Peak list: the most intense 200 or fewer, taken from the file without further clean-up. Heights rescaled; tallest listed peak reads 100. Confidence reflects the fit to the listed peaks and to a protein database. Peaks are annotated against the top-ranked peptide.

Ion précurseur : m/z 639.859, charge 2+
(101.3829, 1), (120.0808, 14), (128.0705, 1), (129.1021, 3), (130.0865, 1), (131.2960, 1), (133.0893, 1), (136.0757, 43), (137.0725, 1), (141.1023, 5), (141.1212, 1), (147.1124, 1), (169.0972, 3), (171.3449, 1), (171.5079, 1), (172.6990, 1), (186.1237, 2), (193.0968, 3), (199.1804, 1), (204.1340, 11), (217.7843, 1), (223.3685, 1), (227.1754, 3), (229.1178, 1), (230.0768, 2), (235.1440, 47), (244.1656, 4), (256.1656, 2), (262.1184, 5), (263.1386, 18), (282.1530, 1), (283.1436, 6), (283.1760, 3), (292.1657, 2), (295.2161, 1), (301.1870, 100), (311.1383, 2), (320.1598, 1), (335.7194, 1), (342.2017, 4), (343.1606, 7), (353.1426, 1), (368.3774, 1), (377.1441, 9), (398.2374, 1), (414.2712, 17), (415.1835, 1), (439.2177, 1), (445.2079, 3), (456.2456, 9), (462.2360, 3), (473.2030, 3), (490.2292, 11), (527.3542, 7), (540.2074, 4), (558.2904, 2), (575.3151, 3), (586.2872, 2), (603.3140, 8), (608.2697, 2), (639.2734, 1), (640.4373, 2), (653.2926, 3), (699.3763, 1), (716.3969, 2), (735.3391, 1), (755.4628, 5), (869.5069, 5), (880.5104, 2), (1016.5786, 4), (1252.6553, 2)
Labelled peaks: none
Match: unidentified

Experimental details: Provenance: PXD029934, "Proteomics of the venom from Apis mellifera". The specimen is from Apis mellifera. Recorded for this sample: material: crude venom. The protease here was trypsin. The mass spectrometer used for acquisition was Q Exactive HF-X.